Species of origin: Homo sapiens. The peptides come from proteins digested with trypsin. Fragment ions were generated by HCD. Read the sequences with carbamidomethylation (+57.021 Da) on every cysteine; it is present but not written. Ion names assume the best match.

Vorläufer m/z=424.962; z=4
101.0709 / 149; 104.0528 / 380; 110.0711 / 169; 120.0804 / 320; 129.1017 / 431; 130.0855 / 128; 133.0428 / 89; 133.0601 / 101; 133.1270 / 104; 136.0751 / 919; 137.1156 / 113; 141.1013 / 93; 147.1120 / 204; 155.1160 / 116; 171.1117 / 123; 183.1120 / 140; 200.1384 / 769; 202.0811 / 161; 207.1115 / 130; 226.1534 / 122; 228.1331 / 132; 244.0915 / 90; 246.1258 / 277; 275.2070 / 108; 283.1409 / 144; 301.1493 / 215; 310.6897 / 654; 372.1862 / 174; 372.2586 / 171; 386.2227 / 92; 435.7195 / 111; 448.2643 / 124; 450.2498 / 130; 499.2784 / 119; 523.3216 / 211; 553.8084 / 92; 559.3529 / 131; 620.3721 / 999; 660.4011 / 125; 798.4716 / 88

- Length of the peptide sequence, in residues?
  A total of 15 residues.

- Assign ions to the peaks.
  y(1)+ +K 147.1120, y(2)+ +K 275.2070, y(5)+ +GNL 559.3529, y(6)+ +T 660.4011, b(2)+ +NS 202.0811, b(3)+ +V 301.1493, b(4)+ +A 372.1862, y(1)-H2O+ 129.1017, y(1)-NH3+ 130.0855, y(7)-NH3++ 386.2227, y(8)-NH3++ 450.2498, b(3)-H2O+ 283.1409, immonium Q 101.0709, immonium M 104.0528, immonium Y 136.0751

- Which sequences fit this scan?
  NSVAYMDQQTGNLKK
Reliability: 0.99
Close rivals: none found

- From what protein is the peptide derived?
  Collagen alpha-1(I) chain (COL1A1, P02452), residues 1372 to 1386.